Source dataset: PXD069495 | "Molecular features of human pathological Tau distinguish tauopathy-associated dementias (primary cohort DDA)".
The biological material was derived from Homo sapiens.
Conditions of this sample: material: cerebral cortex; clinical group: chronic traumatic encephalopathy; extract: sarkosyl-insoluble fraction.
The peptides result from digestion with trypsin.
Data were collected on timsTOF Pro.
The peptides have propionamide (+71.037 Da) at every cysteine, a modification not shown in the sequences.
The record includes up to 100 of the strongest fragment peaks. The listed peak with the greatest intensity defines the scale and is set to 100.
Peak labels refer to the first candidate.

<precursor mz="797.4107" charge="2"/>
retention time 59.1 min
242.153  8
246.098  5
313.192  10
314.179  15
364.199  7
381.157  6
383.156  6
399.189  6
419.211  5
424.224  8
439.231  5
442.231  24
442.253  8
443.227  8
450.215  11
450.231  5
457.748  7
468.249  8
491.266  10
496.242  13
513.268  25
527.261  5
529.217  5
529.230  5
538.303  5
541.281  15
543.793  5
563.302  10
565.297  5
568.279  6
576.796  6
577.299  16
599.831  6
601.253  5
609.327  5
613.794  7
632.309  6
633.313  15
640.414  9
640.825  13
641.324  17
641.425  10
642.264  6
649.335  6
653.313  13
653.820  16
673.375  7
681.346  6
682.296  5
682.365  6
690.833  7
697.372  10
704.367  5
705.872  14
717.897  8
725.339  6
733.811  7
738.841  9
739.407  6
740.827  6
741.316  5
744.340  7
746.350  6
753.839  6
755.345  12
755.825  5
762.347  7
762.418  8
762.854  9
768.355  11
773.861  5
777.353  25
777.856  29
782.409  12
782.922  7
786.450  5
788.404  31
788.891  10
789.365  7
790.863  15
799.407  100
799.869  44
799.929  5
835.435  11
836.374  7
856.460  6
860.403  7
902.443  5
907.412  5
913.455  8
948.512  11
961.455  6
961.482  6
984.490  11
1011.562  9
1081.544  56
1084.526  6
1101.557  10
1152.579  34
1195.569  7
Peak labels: 739.407 (y6), 913.455 (y7 +C), 984.490 (y8 +A), 1081.544 (y9 +P), 541.281 (y9^2), 1152.579 (y10 +A), 576.796 (y10^2), 640.825 (y11^2 +Q), 697.372 (y12^2 +L), 442.231 (b4), 513.268 (b5 +A), 681.346 (b7 +PA), 568.279 (y10-NH3^2), 632.309 (y11-NH3^2), 424.224 (b4-H2O), 496.242 (b5-NH3), 788.404 (precursor-H2O^2), 788.891 (precursor-NH3^2), 641.324 (y11^2+i)
Leading candidate: EALQAPACHENLVK
How sure: 99%
Modifications: only the fixed ones; Molecular formula: C68H112N20O22S; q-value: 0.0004; Species: Homo sapiens; Precursor neutral mass: 1592.807 Da; Specificity: one end was not made by the enzyme